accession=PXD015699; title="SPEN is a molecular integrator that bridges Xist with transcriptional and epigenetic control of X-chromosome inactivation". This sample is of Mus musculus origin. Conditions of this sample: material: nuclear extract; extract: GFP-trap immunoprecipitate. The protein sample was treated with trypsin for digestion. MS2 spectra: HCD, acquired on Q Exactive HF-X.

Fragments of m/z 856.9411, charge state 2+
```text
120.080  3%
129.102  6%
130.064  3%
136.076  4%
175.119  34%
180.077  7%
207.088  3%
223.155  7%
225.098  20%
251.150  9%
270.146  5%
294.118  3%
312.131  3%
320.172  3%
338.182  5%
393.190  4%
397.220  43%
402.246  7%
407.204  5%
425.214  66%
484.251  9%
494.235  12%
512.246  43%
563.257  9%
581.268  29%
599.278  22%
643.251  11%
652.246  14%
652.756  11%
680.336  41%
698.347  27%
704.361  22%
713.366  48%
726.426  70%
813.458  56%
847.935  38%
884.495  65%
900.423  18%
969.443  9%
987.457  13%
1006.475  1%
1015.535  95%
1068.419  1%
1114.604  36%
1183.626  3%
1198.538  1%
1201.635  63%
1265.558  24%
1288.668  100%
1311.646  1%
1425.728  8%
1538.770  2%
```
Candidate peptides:
- SSLHSSVMASPGGLGAVR	0.99
Modified residues: none
Calculated monoisotopic mass: 1711.8676 Da
Source protein: Anillin (Anln, Q8K298)
Residues: 915-932
Taxon: Mus musculus
Fragment assignments: 1288.668 y14, 1015.535 y11, 726.426 y8, 425.214 b4, 884.495 y10, 1201.635 y13, 813.458 y9, 713.366 y15++, 512.246 b5, 397.220 a4, 680.336 b7-H2O, 847.935 precursor-H2O++, 1114.604 y12, 175.119 y1, 581.268 b6-H2O, 698.347 b7, 704.361 y15-H2O++, 599.278 b6, 225.098 int(HS), 900.423 b9, 987.457 b10, 494.235 b10++, 251.150 int(LH), 969.443 b10-H2O, 484.251 a5, 1425.728 y15, 402.246 y4, 223.155 int(LH-CO), 407.204 b4-H2O, 338.182 int(SLH), 270.146 b3-H2O, 312.131 int(HSS), 207.088 int(HS-H2O), 294.118 int(HSS-H2O), 1183.626 y13-H2O, 320.172 int(SLH-H2O), 1538.770 b17, 1311.646 b14